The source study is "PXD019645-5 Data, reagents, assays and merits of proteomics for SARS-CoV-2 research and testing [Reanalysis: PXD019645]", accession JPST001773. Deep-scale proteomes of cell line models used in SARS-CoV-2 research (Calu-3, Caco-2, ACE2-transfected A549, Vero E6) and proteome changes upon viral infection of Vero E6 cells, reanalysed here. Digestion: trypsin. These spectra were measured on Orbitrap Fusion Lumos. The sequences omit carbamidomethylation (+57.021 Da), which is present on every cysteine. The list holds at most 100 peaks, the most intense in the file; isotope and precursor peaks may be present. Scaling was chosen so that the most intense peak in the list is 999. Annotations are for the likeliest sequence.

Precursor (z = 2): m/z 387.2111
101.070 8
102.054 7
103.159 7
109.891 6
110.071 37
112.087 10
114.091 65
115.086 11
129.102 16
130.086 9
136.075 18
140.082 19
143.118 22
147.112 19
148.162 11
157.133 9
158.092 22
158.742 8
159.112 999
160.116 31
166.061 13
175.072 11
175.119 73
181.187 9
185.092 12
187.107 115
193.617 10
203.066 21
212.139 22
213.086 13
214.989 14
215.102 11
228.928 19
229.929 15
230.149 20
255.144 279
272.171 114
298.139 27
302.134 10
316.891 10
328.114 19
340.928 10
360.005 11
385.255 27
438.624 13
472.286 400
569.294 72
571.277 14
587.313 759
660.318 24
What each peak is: {"175.119": "y1 +R", "272.171": "y2 +P", "385.255": "y3 +L", "472.286": "y4 +S", "587.313": "y5 +D", "187.107": "b2 +SV", "302.134": "b3 +D", "158.092": "y1-NH3", "255.144": "y2-NH3", "159.112": "a2", "175.072": "internal-DS-CO", "203.066": "internal-DS", "215.102": "internal-VD", "112.087": "R-NH3 immonium", "160.116": "a2 isotope"}
Putative IDs: {"SVDSLPR": "99%"}
Elemental formula: C32H56N10O12
Precursor error: -0.3 ppm
Bond coverage: 5 of 6
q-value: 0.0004
Observed mass: 772.408 Da
Order not shown by the fragments: S1-V2